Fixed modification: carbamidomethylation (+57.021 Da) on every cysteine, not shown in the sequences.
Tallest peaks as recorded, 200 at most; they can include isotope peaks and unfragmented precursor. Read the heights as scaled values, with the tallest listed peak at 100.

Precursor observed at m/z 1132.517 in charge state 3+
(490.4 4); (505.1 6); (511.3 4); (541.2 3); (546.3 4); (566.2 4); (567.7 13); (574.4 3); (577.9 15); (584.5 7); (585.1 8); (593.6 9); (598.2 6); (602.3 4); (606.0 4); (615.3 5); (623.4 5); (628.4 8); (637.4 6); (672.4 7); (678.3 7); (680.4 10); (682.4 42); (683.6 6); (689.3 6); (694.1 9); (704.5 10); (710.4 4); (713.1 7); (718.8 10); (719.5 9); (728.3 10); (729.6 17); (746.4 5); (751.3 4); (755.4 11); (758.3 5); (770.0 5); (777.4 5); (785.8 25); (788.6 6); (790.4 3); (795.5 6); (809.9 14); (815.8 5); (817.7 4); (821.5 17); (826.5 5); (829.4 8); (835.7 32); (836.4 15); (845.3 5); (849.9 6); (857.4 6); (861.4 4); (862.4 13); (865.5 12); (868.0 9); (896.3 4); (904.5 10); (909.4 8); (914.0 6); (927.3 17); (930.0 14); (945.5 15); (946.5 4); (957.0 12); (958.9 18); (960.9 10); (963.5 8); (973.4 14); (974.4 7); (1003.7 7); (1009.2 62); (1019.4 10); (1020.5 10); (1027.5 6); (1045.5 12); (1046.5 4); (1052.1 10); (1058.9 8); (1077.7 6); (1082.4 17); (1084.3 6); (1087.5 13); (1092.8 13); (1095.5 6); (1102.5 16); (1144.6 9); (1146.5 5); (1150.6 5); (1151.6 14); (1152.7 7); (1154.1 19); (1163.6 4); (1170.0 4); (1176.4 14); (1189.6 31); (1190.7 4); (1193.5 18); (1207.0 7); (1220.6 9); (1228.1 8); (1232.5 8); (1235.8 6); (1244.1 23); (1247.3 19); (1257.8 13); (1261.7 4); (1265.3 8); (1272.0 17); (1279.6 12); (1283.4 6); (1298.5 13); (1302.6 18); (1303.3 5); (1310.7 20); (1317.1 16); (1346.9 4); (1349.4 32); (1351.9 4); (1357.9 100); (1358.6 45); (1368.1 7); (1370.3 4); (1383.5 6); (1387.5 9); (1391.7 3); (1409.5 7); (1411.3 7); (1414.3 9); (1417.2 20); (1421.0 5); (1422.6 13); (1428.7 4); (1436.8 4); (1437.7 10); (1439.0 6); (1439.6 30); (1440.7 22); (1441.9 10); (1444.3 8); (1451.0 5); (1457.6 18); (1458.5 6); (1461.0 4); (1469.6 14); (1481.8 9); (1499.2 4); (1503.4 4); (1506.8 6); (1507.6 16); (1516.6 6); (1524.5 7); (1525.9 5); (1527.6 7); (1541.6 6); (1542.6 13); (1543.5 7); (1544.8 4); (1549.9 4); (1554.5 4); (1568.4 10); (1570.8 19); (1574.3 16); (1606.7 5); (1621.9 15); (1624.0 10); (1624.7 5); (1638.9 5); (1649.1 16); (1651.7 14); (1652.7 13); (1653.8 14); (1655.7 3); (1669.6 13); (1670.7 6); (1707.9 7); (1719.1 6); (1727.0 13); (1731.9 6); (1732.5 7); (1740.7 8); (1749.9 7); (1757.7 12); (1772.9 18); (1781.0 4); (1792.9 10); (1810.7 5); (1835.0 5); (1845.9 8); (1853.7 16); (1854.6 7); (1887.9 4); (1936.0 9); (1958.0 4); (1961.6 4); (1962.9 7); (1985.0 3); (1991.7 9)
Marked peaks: b5 at 615.3; y5 at 682.4; b14 2+ at 785.8; y6 at 795.5; b15 2+ at 835.7; y7 at 909.4; y9 at 1151.6; y9 iso1 at 1152.7; y21 2+ at 1220.6; b22 2+ at 1244.1; b11-NH3 at 1298.5; b24 2+ at 1357.9; a12 at 1358.6; b13-H2O at 1439.6; b13-H2O iso1 at 1440.7; b13 at 1457.6; b13 iso1 at 1458.5; y12 at 1542.6; y12 iso1 at 1543.5; b14 at 1570.8; b15 at 1669.6; b15 iso1 at 1670.7; y14 at 1727.0; b16 at 1740.7; b17 at 1853.7; b17 iso1 at 1854.6
Plausible peptides:
1. QPNCDDPETEEAALVAIDYINQNLPW(diox)GYK - possible, 40%
2. something unlisted - possible, 60%
Observed mass: 3394.529 Da

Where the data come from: The biological material was derived from Homo sapiens. Experimental condition: material: blood plasma, immunodepleted of 14 abundant proteins. Proteolysis: trypsin. Which instrument and fragmentation? LTQ Orbitrap Elite and CID. Low-resolution MS/MS; allow 0.5 m/z on fragment masses.